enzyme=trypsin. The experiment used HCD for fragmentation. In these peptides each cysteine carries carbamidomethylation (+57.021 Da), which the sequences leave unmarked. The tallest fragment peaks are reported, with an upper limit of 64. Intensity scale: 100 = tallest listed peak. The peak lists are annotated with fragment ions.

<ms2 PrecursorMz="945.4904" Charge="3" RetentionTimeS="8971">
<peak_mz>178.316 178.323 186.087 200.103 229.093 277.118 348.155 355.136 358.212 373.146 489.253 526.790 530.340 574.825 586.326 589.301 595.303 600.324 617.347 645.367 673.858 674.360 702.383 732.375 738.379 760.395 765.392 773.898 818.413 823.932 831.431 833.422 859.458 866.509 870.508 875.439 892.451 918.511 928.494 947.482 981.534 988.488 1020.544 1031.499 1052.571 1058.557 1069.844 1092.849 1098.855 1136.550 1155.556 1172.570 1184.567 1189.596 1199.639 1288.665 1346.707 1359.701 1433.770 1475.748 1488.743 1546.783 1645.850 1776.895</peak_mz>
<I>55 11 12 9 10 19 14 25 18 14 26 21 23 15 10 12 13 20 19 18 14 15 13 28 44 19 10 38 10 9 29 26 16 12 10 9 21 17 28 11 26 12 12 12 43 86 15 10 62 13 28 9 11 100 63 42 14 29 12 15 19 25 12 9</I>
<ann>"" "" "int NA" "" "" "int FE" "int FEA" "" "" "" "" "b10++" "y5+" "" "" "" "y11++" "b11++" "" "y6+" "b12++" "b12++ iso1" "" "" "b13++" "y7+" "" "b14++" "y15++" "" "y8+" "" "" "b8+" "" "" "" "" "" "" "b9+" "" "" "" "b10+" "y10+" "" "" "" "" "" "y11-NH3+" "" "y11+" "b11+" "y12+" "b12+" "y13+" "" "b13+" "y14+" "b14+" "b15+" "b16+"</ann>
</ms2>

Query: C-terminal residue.
That is lysine (K).

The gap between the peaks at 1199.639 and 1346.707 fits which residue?
Between the peaks lies a gap of 147.068, matching phenylalanine (F), for which the residue mass is 147.068.

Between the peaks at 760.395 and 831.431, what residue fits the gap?
The gap equals 71.036 and corresponds to alanine (A), which has a residue mass of 71.037.

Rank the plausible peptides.
* LASLREPVDAFFEAVMINADDAGVRK (prob. 0.99)

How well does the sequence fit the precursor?
Compared with the calculated m/z (945.4884), the error amounts to +2.2 ppm.